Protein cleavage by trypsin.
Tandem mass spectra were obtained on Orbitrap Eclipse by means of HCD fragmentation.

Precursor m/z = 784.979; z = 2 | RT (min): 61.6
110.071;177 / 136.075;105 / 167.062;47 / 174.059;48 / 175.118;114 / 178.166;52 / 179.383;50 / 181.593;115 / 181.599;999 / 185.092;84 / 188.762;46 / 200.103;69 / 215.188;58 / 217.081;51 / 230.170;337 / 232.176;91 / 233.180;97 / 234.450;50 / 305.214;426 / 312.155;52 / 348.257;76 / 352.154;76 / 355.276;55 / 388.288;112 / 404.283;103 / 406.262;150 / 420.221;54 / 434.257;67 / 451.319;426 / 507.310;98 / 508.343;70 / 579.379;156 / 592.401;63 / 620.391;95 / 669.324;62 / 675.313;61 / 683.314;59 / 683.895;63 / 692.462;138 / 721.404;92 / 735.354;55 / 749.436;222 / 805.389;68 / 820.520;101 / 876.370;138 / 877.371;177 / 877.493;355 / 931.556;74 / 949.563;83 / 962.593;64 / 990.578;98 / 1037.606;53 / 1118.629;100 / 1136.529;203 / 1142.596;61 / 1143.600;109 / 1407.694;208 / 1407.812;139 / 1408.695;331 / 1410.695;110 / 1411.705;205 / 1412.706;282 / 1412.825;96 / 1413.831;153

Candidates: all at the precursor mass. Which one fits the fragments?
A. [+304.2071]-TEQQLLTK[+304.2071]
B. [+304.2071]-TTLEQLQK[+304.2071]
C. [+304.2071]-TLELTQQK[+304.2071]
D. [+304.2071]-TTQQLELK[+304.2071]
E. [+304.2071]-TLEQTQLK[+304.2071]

It is B, [+304.2071]-TTLEQLQK[+304.2071]. Number of matched b and y ions: 3 for A, 12 for B, 5 for C, 4 for D and 5 for E.

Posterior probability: 0.99
Matched peaks: 305.214: whole tag; 406.262: b1; 451.319: y1; 507.310: b2; 579.379: y2; 592.401: a3; 620.391: b3; 692.462: y3; 749.436: b4; 820.520: y4; 877.493: b5; 931.556: y5-H2O; 949.563: y5; 962.593: a6; 990.578: b6; 1118.629: b7